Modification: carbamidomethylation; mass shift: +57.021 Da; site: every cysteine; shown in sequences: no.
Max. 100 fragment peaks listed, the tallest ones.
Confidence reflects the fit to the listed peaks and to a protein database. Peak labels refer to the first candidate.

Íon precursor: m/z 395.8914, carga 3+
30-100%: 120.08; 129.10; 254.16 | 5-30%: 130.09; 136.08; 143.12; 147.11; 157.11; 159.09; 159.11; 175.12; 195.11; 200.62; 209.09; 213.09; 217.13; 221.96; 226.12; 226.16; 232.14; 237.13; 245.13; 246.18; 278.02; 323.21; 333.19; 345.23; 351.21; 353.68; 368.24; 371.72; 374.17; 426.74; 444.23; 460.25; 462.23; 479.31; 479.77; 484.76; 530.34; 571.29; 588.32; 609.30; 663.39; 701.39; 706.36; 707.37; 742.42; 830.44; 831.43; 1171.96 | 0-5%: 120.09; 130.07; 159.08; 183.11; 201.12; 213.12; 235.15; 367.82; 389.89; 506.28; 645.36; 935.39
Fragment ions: 175.12: y1 +R, 232.14: y2 +G, 345.23: y3 +L, 460.25: y4 +D, 588.32: y5 +Q, 701.39: y6 +L, 351.21: y6^2, 830.44: y7 +E, 479.77: y8^2 +K, 506.28: b9^2, 157.11: y1-H2O, 571.29: y5-NH3, 389.89: parent-H2O^3
First choice: INKELQDLGR, probability 90%
Mass error: +0.9 ppm
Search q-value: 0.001

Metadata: Protein cleavage by trypsin. The peptides were measured on Q Exactive HF.